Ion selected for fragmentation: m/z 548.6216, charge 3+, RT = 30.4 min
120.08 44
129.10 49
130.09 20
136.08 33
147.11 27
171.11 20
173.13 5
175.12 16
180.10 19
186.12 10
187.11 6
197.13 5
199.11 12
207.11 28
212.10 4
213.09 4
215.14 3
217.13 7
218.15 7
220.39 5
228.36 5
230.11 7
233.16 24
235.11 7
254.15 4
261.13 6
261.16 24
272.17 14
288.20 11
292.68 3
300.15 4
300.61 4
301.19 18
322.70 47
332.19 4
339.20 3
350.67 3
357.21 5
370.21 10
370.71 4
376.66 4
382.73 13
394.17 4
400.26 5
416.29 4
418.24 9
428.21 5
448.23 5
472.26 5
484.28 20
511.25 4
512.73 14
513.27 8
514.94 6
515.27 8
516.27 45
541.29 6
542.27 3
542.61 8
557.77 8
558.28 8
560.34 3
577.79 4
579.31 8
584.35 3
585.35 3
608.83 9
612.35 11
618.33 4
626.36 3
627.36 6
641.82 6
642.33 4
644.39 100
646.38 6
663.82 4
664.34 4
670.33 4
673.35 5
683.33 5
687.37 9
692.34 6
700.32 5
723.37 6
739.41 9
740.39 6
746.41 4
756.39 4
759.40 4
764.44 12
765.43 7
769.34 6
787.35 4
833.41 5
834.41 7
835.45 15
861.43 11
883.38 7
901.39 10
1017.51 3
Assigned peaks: 120.08 (F immonium) | 171.11 (a2) | 175.12 (y1) | 199.11 (b2) | 272.17 (y2) | 300.15 (b3) | 322.70 (y5^2) | 400.26 (y3) | 428.21 (b4) | 511.25 (b5-18) | 514.94 (y14^3) | 515.27 (y14^3+i) | 542.61 (p-18^3) | 608.83 (y11^2) | 627.36 (y5-17) | 644.39 (y5) | 664.34 (y12-17^2) | 700.32 (b7) | 723.37 (y13^2) | 769.34 (b8-18) | 787.35 (b8) | 883.38 (b9-18) | 901.39 (b9)
Call: TPTQTNGSNVPFKPR
Posterior probability: 99%
Modified residues: none | Formula: C71H114N22O23 | Calculated monoisotopic mass: 1642.8427 Da | Intensity explained: 33% | From protein: General transcription factor II-I (GTF2I, P78347) | Location: 703-717 | Order not fixed by the main ion series: T5-G7, P11-F12

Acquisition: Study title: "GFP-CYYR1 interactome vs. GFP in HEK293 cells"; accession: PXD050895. Organism of origin: Homo sapiens. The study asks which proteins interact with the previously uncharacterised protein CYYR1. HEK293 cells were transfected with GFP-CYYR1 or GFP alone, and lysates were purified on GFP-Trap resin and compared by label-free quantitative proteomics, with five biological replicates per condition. Sample details: strain: HEK293; material: cell lysate; extract: GFP-Trap affinity pull-down. Digestion of the proteins employed trypsin. The mass spectrometer used was Q Exactive HF-X, with HCD as the fragmentation method.